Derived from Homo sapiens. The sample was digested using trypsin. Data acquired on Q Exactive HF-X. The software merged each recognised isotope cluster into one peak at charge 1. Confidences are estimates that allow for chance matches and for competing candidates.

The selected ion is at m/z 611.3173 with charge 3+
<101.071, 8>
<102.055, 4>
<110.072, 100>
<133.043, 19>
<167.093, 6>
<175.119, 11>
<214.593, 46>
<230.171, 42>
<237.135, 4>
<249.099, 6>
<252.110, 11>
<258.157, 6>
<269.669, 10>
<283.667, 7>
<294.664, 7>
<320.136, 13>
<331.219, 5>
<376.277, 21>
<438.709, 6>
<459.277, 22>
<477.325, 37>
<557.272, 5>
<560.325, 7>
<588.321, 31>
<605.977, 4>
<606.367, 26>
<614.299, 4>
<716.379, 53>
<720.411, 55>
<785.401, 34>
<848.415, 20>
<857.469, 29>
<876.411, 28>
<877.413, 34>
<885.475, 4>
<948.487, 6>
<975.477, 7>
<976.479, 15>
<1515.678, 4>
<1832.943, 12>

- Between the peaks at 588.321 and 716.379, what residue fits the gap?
  The difference is 128.058, which corresponds to glutamine (Q), residue mass 128.059.

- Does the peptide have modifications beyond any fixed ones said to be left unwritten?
  The answer is yes: a TMT 6/10/11-plex tag on the N-terminus, carbamidomethylation on C5 and a TMT 6/10/11-plex tag on K11.

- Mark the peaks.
  376.28 y1 +K[+229.1629] | 477.33 y2 +T | 606.37 y3 +E | 720.41 y4 +N | 857.47 y5 +H | 331.22 b1 +[+229.1629]-T | 459.28 b2 +Q | 588.32 b3 +E | 716.38 b4 +Q | 876.41 b5 +C[+57.0215] | 975.48 b6 +V | 614.30 y8-NH3²⁺ | 560.33 a3 | 848.42 a5 | 237.14 VH internal | 252.11 HN internal | 101.07 immonium Q | 102.06 immonium E | 110.07 immonium H | 133.04 immonium C(cam) | 230.17 cleaved tag

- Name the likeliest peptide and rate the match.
  1) [+229.1629]-TQEQC[+57.0215]VHNETK[+229.1629] (firm, 99%)

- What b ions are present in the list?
  b1, b2, b3, b4, b5 and b6.

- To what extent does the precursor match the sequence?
  Theoretical m/z 611.3173; mass error 0.0 ppm.

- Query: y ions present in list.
  y1, y2, y3, y4 and y5.

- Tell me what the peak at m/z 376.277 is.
  The peak at m/z 376.277 comes from y1, that is, the last residue (K), charge 1+.